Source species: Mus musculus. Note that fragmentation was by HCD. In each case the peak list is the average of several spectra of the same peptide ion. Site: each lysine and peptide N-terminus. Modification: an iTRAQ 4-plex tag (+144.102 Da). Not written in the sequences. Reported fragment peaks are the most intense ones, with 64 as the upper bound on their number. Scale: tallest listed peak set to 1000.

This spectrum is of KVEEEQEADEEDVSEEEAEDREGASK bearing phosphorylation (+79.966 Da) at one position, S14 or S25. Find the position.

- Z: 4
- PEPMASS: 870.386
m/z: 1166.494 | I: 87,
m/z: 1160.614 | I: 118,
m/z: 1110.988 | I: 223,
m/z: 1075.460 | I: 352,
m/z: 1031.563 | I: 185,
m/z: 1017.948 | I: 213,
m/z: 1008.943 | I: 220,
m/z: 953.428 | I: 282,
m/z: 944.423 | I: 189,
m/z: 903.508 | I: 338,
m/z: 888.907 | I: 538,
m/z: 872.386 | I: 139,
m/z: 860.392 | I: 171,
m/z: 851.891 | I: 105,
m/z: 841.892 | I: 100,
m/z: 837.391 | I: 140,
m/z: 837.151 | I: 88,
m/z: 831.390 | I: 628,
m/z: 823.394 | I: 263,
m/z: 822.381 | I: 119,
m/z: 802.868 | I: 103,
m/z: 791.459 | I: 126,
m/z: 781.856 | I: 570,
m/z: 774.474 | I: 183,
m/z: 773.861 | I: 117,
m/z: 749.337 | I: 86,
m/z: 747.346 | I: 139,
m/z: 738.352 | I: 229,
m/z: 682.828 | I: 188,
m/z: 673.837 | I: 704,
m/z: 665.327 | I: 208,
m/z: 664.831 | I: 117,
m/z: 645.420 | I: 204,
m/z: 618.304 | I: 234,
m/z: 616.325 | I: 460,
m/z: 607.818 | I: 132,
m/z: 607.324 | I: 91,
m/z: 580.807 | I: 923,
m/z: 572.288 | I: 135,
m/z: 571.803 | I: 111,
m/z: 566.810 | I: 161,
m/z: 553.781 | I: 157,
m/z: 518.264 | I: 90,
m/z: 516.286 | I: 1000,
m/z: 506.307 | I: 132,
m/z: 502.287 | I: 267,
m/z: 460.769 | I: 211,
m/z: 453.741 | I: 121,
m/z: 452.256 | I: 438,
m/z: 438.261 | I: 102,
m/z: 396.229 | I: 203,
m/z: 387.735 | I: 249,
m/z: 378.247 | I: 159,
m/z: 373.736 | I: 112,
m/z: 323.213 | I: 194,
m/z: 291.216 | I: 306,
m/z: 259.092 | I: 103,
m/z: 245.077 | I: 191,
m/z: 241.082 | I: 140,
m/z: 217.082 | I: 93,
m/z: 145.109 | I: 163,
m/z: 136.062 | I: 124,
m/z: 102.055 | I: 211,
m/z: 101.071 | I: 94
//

It sits on S14: KVEEEQEADEEDVS[Phospho]EEEAEDREGASK. The fragment evidence, y6^2 at 396.229, y10^2 at 618.304 and y11^2 at 682.828, agrees with S14 but not with S25.

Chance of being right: 99%
Peak annotations:
b6^2 516.286
b7^2 580.807
b9^2 673.837
y14-H3PO4^2 831.390
y13-H3PO4^2 781.856
y15-H3PO4^2 888.907
b8^2 616.325
b5^2 452.256
y18-H3PO4^2 1075.460
b5 903.508
y1 291.216
y16-H3PO4^2 953.428
b4^2 387.735
y10^2 618.304
b10^2 738.352
y19-H3PO4^2 1110.988
y17-H3PO4^2 1017.948
immonium E 102.055
b9-NH3^2 665.327
b3 645.420
y6^2 396.229
b3^2 323.213
internal DE 245.077
y11^2 682.828
b6 1031.563
b12^2 860.392
cleaved tag 145.109
y2 378.247
y9^2 553.781
internal EE-H2O 241.082
y12^2 747.346
b7-NH3^2 572.288
y4 506.307
b8-NH3^2 607.818
y6 791.459
y7^2 453.741
b7 1160.614
b9-H2O^2 664.831
b7-H2O^2 571.803
b12-NH3^2 851.891
internal EE 259.092
immonium Q 101.071
internal DE-CO 217.082
b8-H2O^2 607.324
y8^2 518.264